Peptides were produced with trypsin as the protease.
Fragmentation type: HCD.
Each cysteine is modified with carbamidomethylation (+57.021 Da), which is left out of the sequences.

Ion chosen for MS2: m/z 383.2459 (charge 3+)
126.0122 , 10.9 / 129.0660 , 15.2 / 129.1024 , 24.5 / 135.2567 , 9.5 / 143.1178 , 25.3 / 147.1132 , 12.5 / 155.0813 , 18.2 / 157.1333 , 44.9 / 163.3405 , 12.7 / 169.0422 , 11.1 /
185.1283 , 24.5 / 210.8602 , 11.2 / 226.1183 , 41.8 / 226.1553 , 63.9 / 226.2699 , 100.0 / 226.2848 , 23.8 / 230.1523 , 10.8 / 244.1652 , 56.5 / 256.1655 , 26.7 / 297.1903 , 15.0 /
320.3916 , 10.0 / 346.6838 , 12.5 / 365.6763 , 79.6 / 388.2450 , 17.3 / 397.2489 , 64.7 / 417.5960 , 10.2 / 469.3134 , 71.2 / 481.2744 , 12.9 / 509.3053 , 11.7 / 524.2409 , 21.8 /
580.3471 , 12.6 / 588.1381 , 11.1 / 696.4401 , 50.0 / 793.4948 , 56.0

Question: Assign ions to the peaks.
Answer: 147.1132 is y1, 244.1652 is y2, 469.3134 is y4, 696.4401 is y7, 793.4948 is y8, 397.2489 is y8++, 185.1283 is b2, 256.1655 is b3, 509.3053 is b6, 580.3471 is b7, 129.1024 is y1-H2O, 226.1553 is y2-H2O, 157.1333 is a2, 129.0660 is int GA, 155.0813 is int PG, 226.1183 is int PGA

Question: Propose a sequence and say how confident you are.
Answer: LAAVPGAVPKPK
Conf.: 0.99

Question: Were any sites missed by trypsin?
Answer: No missed sites.

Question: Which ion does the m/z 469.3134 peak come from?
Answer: m/z 469.3134 is y4: the last 4 residues (PKPK), charge 1+.